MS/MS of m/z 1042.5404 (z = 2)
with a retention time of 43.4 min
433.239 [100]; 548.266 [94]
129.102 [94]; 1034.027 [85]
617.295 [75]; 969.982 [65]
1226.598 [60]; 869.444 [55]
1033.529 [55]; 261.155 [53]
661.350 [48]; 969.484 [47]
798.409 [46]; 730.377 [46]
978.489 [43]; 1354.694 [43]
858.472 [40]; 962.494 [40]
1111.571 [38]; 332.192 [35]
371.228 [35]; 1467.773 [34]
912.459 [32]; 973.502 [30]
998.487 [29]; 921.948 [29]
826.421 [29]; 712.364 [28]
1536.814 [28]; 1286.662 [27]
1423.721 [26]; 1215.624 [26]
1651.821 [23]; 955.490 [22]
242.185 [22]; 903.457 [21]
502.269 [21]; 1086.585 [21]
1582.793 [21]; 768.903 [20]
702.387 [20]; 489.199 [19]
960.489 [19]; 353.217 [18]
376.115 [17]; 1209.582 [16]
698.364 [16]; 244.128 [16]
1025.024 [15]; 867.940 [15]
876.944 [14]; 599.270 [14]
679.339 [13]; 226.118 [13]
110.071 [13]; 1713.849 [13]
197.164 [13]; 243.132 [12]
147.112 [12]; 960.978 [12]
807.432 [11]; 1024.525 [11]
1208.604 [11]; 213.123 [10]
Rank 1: KLEMDLKDLEAHIDTANK
Conf.: 0.99
Molecular formula: C89H150N24O31S
Monoisotopic mass: 2083.0620 Da
Cleavages seen: 17 of 17
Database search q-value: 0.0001
Protein: Myosin-9 (Myh9, Q8VDD5)
Protein's organism: Mus musculus
Observed mass: 2083.066 Da
Residues whose order the peaks leave open: none
Fragment annotation:
mz,ion
110.07,imm. H
129.10,y1-18
147.11,y1
242.19,b2
243.13,int LE
244.13,y2-17
261.16,y2
332.19,y3
353.22,b3-18
371.23,b3
376.12,int EMD
433.24,y4
489.20,int LEMD
502.27,b4
548.27,y5
617.30,b5
661.35,y6
702.39,a6
712.36,b12^2
730.38,b6
768.90,b13^2
798.41,y7
826.42,b14^2
858.47,b7
867.94,b15-18^2
869.44,y8
876.94,b15^2
903.46,b16-18^2
912.46,b16^2
921.95,y16^2
955.49,b8-18
960.98,b17-17^2
969.48,b17^2
969.98,y17-17^2
973.50,b8
978.49,y17^2
998.49,y9
1033.53,p-18^2
1034.03,p-17^2
1086.59,b9
1111.57,y10
1209.58,y11-17
1215.62,b10
1226.60,y11
1286.66,b11
1354.69,y12
1423.72,b12
1467.77,y13
1536.81,b13
1582.79,y14
1651.82,b14
1713.85,y15

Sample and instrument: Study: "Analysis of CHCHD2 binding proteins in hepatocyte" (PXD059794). The sample is from Mus musculus. Conditions of this sample: material: primary hepatocytes; genotype: overexpression of human CHCHD2 (adenovirus); extract: co-immunoprecipitation eluate. The peptides come from proteins digested with trypsin. For these measurements the instrument was Q Exactive HF.